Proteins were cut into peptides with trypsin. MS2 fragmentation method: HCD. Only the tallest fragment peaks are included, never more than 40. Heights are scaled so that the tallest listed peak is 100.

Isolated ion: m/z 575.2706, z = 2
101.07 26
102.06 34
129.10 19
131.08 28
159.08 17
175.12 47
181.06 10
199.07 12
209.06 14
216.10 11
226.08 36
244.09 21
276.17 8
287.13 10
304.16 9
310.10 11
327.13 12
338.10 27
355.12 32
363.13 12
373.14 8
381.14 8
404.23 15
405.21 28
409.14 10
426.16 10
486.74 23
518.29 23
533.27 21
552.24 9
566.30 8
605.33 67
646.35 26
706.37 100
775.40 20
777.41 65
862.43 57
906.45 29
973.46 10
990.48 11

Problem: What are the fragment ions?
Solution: y6 706.37, y5 605.33, y7 777.41, y1 175.12, b2-18 226.08, a1 102.06, b3-18 355.12, y8 906.45, y3 405.21, y4 518.29, b2 244.09, a2 216.10, b4-18 426.16, y2-17 287.13, y2 304.16, b3 373.14

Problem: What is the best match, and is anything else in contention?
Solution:
1. ENEATSLTER [0.99]

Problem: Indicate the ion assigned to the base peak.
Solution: Ion y6 is the peak at m/z 706.37: the last 6 residues (TSLTER), charge 1+.